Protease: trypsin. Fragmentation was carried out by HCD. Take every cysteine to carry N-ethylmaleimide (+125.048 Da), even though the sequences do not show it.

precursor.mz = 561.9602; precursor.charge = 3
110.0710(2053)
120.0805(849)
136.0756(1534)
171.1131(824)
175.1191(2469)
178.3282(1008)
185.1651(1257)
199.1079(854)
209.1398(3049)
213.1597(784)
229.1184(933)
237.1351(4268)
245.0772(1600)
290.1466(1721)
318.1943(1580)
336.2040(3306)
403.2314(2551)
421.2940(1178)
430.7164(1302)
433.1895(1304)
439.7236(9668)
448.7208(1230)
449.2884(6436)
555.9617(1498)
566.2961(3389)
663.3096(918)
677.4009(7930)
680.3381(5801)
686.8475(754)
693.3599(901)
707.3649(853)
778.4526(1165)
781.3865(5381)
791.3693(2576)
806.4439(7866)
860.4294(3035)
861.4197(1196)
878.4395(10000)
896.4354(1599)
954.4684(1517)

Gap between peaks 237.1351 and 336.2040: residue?
A residue mass of 99.0684, that of valine (V), matches the observed gap of 99.0689.

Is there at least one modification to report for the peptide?
None.

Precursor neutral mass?
Neutral mass: 1682.859 Da; formula: (m/z − 1.00728) × 3.

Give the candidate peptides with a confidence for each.
HVVILDEPTNYLDR (0.99)

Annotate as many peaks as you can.
175.1191 (y1+), 290.1466 (y2+), 403.2314 (y3+), 566.2961 (y4+), 680.3381 (y5+), 781.3865 (y6+), 878.4395 (y7+), 439.7236 (y7++), 237.1351 (b2+), 336.2040 (b3+), 449.2884 (b4+), 677.4009 (b6+), 806.4439 (b7+), 663.3096 (y5-NH3+), 860.4294 (y7-H2O+), 861.4197 (y7-NH3+), 430.7164 (y7-H2O++), 318.1943 (b3-H2O+), 209.1398 (a2+), 421.2940 (a4+), 778.4526 (a7+), 555.9617 (precursor-H2O+++), 171.1131 (int. PT-CO), 185.1651 (int. VI-CO), 199.1079 (int. PT), 213.1597 (int. VI), 229.1184 (int. LD), 245.0772 (int. DE), 110.0710 (imm(H)), 136.0756 (imm(Y))

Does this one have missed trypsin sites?
There are none.

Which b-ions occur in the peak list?
b2, b3, b4, b6 and b7.

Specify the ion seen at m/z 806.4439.
m/z 806.4439 = b7+; the first 7 residues (HVVILDE), charge 1+.